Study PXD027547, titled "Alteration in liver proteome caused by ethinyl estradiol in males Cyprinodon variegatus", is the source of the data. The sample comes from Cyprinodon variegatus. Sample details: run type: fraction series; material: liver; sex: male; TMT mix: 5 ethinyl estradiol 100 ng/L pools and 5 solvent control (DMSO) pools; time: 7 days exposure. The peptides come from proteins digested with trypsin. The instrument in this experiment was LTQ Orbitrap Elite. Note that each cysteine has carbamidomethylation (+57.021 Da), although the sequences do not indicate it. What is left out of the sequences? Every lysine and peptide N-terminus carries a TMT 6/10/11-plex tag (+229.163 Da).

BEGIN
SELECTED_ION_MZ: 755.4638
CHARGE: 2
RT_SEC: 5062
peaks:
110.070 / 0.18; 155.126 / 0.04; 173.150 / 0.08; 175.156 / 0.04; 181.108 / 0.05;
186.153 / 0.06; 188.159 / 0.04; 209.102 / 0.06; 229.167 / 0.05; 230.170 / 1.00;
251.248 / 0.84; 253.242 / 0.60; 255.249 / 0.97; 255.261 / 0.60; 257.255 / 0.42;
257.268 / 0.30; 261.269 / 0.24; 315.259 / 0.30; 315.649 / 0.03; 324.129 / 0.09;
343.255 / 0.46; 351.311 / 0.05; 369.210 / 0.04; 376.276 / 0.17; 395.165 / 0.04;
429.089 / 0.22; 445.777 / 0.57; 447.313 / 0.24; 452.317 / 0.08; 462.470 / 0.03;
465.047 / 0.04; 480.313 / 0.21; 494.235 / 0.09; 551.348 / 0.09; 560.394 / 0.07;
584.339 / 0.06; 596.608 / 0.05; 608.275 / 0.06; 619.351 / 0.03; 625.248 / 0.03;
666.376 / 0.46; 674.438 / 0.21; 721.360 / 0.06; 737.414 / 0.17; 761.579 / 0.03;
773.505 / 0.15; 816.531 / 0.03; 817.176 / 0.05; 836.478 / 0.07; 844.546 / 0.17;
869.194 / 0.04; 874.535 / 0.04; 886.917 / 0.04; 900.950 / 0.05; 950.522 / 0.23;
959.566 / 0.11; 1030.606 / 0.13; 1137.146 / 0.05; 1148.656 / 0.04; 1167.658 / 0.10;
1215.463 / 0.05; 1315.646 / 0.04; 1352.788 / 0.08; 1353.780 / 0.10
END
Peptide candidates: {"LHADAVNLAK": "99%"}
Formula: C62[13C]8H118N16[15N]2O18; Monoisotopic mass: 1508.9081 Da; Share of listed intensity explained: 43%; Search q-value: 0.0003
Marked peaks:
- 110.070: immonium H
- 230.170: tag ion
- 315.259: a1
- 324.129: HAD internal
- 343.255: b1
- 369.210: b5^2
- 376.276: y1
- 395.165: HADA internal
- 447.313: y2
- 452.317: a2
- 480.313: b2
- 551.348: b3
- 560.394: y3
- 584.339: y9^2
- 666.376: b4
- 674.438: y4
- 737.414: b5
- 773.505: y5
- 836.478: b6
- 844.546: y6
- 950.522: b7
- 959.566: y7
- 1030.606: y8
- 1167.658: y9